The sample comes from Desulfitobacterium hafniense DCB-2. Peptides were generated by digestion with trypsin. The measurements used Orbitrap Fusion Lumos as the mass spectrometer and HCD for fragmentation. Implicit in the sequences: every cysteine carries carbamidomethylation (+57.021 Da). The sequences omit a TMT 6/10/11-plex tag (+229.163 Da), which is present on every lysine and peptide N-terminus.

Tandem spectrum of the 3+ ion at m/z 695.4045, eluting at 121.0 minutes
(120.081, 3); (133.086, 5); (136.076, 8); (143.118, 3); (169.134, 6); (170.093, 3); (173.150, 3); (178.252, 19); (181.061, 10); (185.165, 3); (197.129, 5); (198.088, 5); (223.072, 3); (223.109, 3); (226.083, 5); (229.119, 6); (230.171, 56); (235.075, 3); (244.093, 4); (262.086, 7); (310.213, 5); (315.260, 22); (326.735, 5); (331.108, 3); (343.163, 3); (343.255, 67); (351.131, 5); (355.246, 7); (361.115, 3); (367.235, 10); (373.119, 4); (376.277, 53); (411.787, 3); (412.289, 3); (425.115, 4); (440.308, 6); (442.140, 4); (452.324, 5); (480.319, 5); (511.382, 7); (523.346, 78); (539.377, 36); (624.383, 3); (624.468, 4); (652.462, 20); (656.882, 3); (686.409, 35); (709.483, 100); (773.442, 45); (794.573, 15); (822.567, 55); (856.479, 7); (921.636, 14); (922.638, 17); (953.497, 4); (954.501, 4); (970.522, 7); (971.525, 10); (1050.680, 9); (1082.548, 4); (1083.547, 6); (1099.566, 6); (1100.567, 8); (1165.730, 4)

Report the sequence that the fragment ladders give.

The neutral mass calculated from the precursor m/z 695.4045 and charge 3+ is 2083.192 Da.

For the y series, read from the C-terminus and start from water plus a proton (19.018):
y1 376.277: +357.259 = K(+229.16)
y2 523.346: +147.069 = F
y3 686.409: +163.063 = Y
y4 773.442: +87.033 = S
Final y -> MH+: 1310.76 = a gap that this step does not resolve

b-ion ladder, read starting at the N-terminus, from a single proton (1.007):
b1 343.255: +342.248 = L/I with the terminal +229.16
b2 440.308: +97.053 = P
b3 539.377: +99.069 = V
b4 652.462: +113.085 = L/I
b5 709.483: +57.021 = G
b6 822.567: +113.084 = L/I
b7 921.636: +99.069 = V
b8 1050.680: +129.044 = E

Between the cleavages of b 1050.680 and y 773.442, by the precursor mass: 261.08 = a gap that may be C(+57.02) + T, or M(+15.99) + N (this step gives no order)

Putting the steps together: LPVLGLVE[261.08]SYFK. This is not a full sequence. Mass does not tell L from I, so L stands for either.

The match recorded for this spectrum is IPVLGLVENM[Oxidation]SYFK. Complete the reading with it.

261.08 = NM[Oxidation] (calculated 261.078)
Its calculated mass is 2083.179 Da, and the precursor gives 2083.192.

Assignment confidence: confident, 99%
Interpreted peaks: {"imm. F": 120.081, "imm. Y": 136.076, "PV-CO internal": 169.134, "PV internal": 197.129, "EN-H2O internal": 226.083, "VE internal": 229.119, "whole tag": 230.171, "M[Oxidation]S internal": 235.075, "EN internal": 244.093, "NM[Oxidation] internal": 262.086, "PVL internal": 310.213, "a1": 315.260, "VEN internal": 343.163, "b1": 343.255, "PVLG internal": 367.235, "y1": 376.277, "b2": 440.308, "PVLGL internal": 480.319, "a3": 511.382, "y2": 523.346, "b3": 539.377, "a4": 624.468, "b4": 652.462, "y3": 686.409, "b5": 709.483, "y4": 773.442, "a6": 794.573, "b6": 822.567, "y5-CH4SO": 856.479, "b7": 921.636, "y6-CH4SO": 970.522, "b8": 1050.680, "y7-CH4SO": 1099.566, "y7-CH4SO iso1": 1100.567}